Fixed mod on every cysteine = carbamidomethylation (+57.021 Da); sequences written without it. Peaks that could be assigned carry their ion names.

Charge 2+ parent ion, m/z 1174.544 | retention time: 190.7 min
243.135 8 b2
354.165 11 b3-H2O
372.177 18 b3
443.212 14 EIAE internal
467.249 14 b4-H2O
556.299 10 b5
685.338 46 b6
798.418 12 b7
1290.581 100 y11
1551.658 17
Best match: EIEIAEIEMPGLMNCVEENK, fairly confident, 90%
PTMs: only the fixed ones
Elemental formula: C98H162N24O36S3
Cleavages seen: 6 of 19
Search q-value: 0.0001
Stretches of unproven order: E1-I2, I4-A5, E8-M9, P10-K20

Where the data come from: Recorded for this sample: organism: Thalassiosira pseudonana; strain: CCMP1335; material: whole cells; treatment: zinc added (no cobalt); time: log phase; medium: EDTA-buffered trace metal seawater medium. Digestion enzyme: trypsin. Data were collected on Q Exactive.